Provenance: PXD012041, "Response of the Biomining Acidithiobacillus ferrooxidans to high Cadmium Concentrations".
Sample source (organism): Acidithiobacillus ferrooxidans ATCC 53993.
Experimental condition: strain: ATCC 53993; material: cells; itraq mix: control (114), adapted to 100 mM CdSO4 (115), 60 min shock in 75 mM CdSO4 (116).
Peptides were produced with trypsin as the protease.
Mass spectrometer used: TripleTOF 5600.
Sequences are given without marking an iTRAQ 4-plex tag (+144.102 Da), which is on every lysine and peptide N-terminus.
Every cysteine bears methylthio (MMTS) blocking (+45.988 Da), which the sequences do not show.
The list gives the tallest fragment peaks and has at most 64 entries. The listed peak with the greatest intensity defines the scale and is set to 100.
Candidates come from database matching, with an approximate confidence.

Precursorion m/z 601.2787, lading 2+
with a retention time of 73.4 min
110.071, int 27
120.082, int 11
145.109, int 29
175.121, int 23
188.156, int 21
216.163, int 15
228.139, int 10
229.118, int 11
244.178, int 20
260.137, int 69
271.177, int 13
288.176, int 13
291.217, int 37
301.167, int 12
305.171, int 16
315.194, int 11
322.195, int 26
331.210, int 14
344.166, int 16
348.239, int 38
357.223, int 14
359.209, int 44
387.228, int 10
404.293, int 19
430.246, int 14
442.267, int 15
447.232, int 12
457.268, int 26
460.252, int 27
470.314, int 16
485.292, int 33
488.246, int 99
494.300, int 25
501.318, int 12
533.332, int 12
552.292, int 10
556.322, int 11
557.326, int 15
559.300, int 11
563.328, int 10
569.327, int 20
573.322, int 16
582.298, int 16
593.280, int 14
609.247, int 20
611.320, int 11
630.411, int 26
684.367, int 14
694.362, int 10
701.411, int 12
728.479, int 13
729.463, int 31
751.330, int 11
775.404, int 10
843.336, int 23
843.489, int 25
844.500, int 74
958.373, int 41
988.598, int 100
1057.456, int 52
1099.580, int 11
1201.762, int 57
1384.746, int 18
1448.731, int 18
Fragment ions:
175.121	y1
843.336	y7
958.373	y8
244.178	b1
359.209	b2
460.252	b3
609.247	b4
751.330	b6
331.210	a2
120.082	immonium F
145.109	tag ion
Assignment: VDTCAAEFR
Confidence: very strong, 99%
Elemental formula: C47[13C]3H80N13[15N]O16S2
Calculated monoisotopic mass: 1200.5389 Da
Explained intensity: 17%
Cleavages seen: 6 of 8
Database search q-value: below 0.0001
Source protein: Carbamoyl phosphate synthase large chain (carB, A0A2W1K5Q4)
Order taken from the database: E7-F8